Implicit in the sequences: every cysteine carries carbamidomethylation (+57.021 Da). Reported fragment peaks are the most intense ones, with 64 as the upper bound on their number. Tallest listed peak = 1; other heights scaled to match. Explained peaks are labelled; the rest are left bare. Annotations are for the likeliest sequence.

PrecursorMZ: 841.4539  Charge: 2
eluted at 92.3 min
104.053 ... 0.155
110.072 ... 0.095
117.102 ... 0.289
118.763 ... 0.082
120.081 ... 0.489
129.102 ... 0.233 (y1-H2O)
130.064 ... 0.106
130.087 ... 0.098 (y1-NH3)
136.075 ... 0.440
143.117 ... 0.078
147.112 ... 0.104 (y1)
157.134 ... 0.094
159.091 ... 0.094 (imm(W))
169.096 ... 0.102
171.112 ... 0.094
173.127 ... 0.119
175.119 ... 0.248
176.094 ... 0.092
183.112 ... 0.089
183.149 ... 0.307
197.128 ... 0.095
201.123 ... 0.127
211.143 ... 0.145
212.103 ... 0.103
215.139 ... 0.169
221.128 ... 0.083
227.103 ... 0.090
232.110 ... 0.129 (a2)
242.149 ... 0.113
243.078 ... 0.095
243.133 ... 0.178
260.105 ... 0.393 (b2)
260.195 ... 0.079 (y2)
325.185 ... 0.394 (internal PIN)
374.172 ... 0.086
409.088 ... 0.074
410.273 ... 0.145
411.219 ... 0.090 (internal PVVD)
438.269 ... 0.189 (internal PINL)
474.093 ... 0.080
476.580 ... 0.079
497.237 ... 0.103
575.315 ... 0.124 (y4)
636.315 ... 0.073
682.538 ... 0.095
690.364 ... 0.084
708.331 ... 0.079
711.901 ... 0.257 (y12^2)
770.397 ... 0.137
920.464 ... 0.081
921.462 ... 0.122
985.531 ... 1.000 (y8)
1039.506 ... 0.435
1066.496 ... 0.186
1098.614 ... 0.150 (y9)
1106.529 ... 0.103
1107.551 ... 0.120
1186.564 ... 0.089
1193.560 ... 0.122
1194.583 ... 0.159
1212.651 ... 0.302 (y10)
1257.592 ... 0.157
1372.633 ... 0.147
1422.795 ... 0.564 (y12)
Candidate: VCPINLPVVDWELK (99%)
PTMs: only the fixed ones | Precursor mass error: +1.4 ppm | Bond coverage: 7 of 13 | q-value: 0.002 | Neutral mass: 1680.893 Da | Order not shown by the fragments: V1-C2, P3-I4, P7-D10, W11-E12
Another precursor seems to contribute: NPVDAFPGDAVFFMR [z=2] - y1 175.119, b2 212.103, b5 497.237, y6 770.397, y9 1039.506, y10 1186.564, y12 1372.633

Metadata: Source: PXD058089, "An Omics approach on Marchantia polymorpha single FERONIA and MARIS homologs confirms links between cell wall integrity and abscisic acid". The biological source of the sample is Marchantia polymorpha. Sample details: run type: fraction series; material: thallus with rhizoids; pooled conditions: Tak-1, Tak-2, Mpfer-1, Mpmri-1; extract: strong cation exchange fractionation; fraction: SCX fraction 8. enzyme=trypsin. The fragmentation method was HCD, and the measurements were made on Q Exactive Plus.